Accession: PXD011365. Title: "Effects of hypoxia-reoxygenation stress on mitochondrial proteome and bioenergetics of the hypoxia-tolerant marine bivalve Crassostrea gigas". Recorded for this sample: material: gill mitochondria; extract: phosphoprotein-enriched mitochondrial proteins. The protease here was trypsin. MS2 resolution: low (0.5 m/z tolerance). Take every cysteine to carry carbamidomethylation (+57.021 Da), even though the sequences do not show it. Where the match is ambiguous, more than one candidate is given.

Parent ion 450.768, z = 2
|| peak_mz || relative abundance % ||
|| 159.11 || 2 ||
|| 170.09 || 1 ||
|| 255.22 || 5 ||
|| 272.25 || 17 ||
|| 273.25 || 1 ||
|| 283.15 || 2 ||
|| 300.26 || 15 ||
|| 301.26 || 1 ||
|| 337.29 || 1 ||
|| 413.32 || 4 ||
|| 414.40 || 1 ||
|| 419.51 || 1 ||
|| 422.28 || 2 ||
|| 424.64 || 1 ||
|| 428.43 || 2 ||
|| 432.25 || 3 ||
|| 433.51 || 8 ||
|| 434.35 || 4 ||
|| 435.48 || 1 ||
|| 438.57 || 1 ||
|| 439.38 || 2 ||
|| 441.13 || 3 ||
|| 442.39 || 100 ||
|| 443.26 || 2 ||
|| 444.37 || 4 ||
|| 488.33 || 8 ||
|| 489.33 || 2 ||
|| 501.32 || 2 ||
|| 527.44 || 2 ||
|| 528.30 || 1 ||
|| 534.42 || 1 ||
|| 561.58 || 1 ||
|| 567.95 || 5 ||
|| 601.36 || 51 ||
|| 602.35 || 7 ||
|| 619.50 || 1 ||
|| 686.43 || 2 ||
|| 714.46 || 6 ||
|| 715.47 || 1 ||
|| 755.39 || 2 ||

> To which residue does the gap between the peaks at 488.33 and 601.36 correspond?
Spacing 113.03 -> leucine or isoleucine (L/I), residue mass 113.08.

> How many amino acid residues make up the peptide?
The peptide is 7 residues long.

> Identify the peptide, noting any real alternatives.
WLINLNK
Estimated probability: 0.99

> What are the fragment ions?
a2 (272.25), b2-NH3 (283.15), b2 (300.26), b3 (413.32), b3 13C (414.40), y4 (488.33), y4 13C (489.33), y5 (601.36), y5 13C (602.35), y6 (714.46), y6 13C (715.47)

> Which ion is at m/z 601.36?
m/z 601.36 represents y5, namely the last 5 residues (INLNK), charge 1+.

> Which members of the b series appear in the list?
b2 and b3.